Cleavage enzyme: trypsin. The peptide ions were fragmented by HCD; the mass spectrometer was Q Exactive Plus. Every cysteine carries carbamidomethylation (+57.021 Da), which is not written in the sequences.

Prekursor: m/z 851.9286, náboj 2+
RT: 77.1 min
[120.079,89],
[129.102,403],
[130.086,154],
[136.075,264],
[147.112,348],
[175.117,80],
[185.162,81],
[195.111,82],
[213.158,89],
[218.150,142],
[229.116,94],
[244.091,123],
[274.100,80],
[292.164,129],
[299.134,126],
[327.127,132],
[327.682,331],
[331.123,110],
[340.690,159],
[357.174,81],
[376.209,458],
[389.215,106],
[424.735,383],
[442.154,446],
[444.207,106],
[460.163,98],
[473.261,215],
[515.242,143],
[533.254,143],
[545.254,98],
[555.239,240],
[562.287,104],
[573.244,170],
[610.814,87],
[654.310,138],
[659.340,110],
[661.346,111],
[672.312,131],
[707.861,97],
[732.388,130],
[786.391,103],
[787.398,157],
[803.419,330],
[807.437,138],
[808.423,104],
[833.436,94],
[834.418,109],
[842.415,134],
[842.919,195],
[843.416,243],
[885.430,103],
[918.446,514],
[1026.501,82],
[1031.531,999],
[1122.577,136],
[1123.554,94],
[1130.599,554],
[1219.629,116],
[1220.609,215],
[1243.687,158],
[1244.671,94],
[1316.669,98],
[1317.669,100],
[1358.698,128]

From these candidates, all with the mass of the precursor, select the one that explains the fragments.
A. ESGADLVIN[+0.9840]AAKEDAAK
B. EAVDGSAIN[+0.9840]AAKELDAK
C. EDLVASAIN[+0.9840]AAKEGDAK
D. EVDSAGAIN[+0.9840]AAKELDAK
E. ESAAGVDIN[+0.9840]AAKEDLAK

Choice A, ESGADLVIN[+0.9840]AAKEDAAK. Series b and y, matched ions: 16 for A, 3 for B, 3 for C, 4 for D and 4 for E.

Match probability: 99%
What each peak is: 147.11 = y1; 218.15 = y2; 533.25 = y5; 661.35 = y6; 732.39 = y7; 803.42 = y8; 918.45 = y9; 1031.53 = y10; 1130.60 = y11; 1243.69 = y12; 1358.70 = y13; 787.40 = y16^2; 274.10 = b3; 460.16 = b5; 573.24 = b6; 672.31 = b7; 129.10 = y1-H2O; 130.09 = y1-NH3; 515.24 = y5-H2O; 786.39 = y8-NH3; 327.13 = b4-H2O; 442.15 = b5-H2O; 555.24 = b6-H2O; 654.31 = b7-H2O; 545.25 = a6; 842.92 = prec-H2O^2; 843.42 = prec-NH3^2; 185.16 = int(LV-CO); 213.16 = int(LV); 229.12 = int(DL); 244.09 = int(GAD); 331.12 = int(SGAD); 357.17 = int(GADL); 444.21 = int(AKED)